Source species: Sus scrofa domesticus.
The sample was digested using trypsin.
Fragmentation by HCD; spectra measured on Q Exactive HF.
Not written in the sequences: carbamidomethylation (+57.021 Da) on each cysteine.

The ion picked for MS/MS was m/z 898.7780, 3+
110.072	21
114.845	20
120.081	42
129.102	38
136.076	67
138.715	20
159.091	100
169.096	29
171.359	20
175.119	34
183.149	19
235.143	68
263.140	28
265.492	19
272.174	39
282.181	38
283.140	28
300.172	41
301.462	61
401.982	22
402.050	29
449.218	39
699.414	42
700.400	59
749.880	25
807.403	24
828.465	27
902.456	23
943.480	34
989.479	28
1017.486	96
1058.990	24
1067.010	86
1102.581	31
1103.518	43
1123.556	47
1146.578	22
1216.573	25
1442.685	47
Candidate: YVWLVYEQDGPLKCDEPILSNR
Estimated confidence: near certain, 99%
Molecular formula: C122H184N30O37S
Calculated mass: 2693.3159 Da
Precursor mass error: -1.4 ppm
Intensity explained: 56%
Cleavages seen: 11 of 21
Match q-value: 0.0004
Source protein: Phosphatidylethanolamine-binding protein 1 (PEBP1, A0A8D1IYQ4)
Protein positions: 120-141
Assignments:
| m/z | ion |
|---|---|
| 136.076 | imm. Y |
| 159.091 | imm. W |
| 175.119 | y1 |
| 235.143 | a2 |
| 263.140 | b2 |
| 272.174 | internal WL-CO |
| 300.172 | internal WL |
| 449.218 | b3 |
| 699.414 | y6 |
| 749.880 | y13^2+ |
| 807.403 | y14^2+ |
| 828.465 | y7 |
| 943.480 | y8 |
| 1017.486 | y17^2+ |
| 1067.010 | y18^2+ |
| 1103.518 | y9 |
| 1123.556 | y19^2+ |